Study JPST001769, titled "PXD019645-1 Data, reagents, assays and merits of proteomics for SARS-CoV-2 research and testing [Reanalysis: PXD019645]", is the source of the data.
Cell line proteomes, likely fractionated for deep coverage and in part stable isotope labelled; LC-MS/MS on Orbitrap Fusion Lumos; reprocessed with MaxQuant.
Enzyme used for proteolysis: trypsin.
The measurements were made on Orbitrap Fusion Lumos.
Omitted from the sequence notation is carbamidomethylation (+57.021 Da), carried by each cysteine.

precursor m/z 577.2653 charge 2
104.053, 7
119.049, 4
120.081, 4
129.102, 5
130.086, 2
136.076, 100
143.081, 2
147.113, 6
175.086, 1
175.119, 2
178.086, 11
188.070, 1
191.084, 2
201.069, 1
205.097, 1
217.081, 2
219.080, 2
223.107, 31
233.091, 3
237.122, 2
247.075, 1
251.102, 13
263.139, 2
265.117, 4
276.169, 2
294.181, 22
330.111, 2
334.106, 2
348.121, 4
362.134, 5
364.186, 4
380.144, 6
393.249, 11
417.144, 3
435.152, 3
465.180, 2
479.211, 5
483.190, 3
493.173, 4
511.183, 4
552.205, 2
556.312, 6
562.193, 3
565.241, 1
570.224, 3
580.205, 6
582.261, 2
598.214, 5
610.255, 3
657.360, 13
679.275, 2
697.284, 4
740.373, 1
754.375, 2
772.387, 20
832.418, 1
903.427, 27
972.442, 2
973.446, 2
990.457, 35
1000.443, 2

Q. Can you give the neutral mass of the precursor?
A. First m/z − 1.00728, then × 2: 1152.516 Da.

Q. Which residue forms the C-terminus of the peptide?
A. Lysine [K].

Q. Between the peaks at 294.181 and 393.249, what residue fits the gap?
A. Gap of 99.068 observed, consistent with residue mass 99.068 for valine (V).

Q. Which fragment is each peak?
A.
M immonium 104.053
F immonium 120.081
y1-H2O 129.102
y1-NH3 130.086
Y immonium 136.076
y1 147.113
internal SM-CO 191.084
internal SM-H2O 201.069
internal DT 217.081
internal SM 219.080
a2 223.107
b2-H2O 233.091
internal TY-CO 237.122
internal MD 247.075
b2 251.102
internal YV 263.139
internal TY 265.117
y2-H2O 276.169
y2 294.181
internal MDT-H2O 330.111
internal SMD 334.106
internal MDT 348.121
internal DTY-H2O 362.134
internal TYV 364.186
internal DTY 380.144
y3 393.249
internal SMDT 435.152
internal DTYV 479.211
internal MDTY 511.183
y4 556.312
a5 570.224
b5-H2O 580.205
b5 598.214
y5 657.360
y6-H2O 754.375
y6 772.387
y7 903.427
y8-H2O 972.442
y8 990.457

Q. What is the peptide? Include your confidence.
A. YSMDTYVFK [0.99]